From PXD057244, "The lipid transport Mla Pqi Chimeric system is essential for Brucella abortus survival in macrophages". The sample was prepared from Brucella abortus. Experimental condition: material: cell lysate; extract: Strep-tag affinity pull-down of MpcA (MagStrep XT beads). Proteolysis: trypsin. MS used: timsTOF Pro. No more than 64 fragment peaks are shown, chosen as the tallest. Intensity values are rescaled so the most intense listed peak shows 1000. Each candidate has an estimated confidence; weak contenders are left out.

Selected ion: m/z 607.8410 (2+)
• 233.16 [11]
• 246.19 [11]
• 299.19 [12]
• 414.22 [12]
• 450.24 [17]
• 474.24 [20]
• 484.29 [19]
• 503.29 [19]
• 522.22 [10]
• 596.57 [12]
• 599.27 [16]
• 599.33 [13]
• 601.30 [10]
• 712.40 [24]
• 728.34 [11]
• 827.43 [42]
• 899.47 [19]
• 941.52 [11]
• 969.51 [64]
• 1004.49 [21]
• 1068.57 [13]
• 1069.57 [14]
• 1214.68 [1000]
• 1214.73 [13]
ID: RLDVLDDAAVK
Confidence: confident, 99%
Not ruled out: n/a
Mods: none
Precursor error: +0.7 ppm
Cleavages seen: 6 of 10
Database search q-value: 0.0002
Protein match: Oxidoreductase, short chain dehydrogenase/reductase family (BruAb1_0238, Q57FD9)
Position in protein: 57-67
Species: Brucella abortus
Neutral mass: 1213.667 Da
Order not shown by the fragments: R1-V4
Fragment assignments: 1214.68: parent, 969.51: b9, 827.43: b7, 712.40: b6, 503.29: y5, 484.29: b4, 1069.57: b10 13C, 1068.57: b10, 599.33: parent-NH3²⁺, 299.19: b5²⁺, 414.22: b7²⁺